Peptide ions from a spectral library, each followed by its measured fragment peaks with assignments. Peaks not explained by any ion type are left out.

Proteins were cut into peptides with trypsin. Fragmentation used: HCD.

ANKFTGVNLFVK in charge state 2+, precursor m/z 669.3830
mz 120.081 | y 54 | ion imm. F;
mz 129.102 | y 100 | ion y1-H2O;
mz 130.086 | y 19 | ion y1-NH3;
mz 147.113 | y 27 | ion y1;
mz 158.092 | y 4 | ion a2;
mz 169.060 | y 4 | ion b2-NH3;
mz 186.088 | y 7 | ion b2;
mz 246.180 | y 10 | ion y2;
mz 297.154 | y 12 | ion b3-NH3;
mz 314.181 | y 5 | ion b3;
mz 393.250 | y 8 | ion y3;
mz 443.238 | y 5 | ion b4-H2O;
mz 444.225 | y 5 | ion b4-NH3;
mz 461.248 | y 14 | ion b4;
mz 576.838 | y 7 | ion y10^2+;
mz 620.373 | y 5 | ion y5;
mz 776.476 | y 11 | ion y7;
mz 877.516 | y 23 | ion y8;
mz 1024.581 | y 25 | ion y9
Match probability: 99%

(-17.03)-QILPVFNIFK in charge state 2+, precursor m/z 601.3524
mz 84.045 | y 3 | ion a1;
mz 84.081 | y 7 | ion imm. K-NH3;
mz 86.097 | y 100 | ion imm. L/I;
mz 87.056 | y 3 | ion imm. N;
mz 120.081 | y 16 | ion imm. F;
mz 129.102 | y 15 | ion y1-H2O;
mz 130.086 | y 9 | ion y1-NH3;
mz 147.113 | y 15 | ion y1;
mz 197.128 | y 26 | ion a2;
mz 262.119 | y 13 | ion internal-FN;
mz 294.180 | y 16 | ion y2;
mz 344.196 | y 5 | ion internal-PVF;
mz 361.184 | y 3 | ion internal-VFN;
mz 375.202 | y 11 | ion internal-FNI;
mz 407.264 | y 4 | ion y3;
mz 432.751 | y 12 | ion y7^2+;
mz 458.239 | y 16 | ion internal-PVFN;
mz 521.309 | y 10 | ion y4;
mz 571.324 | y 13 | ion internal-PVFNI;
mz 668.373 | y 39 | ion y5;
mz 767.439 | y 23 | ion y6;
mz 864.497 | y 43 | ion y7
Match probability: 99%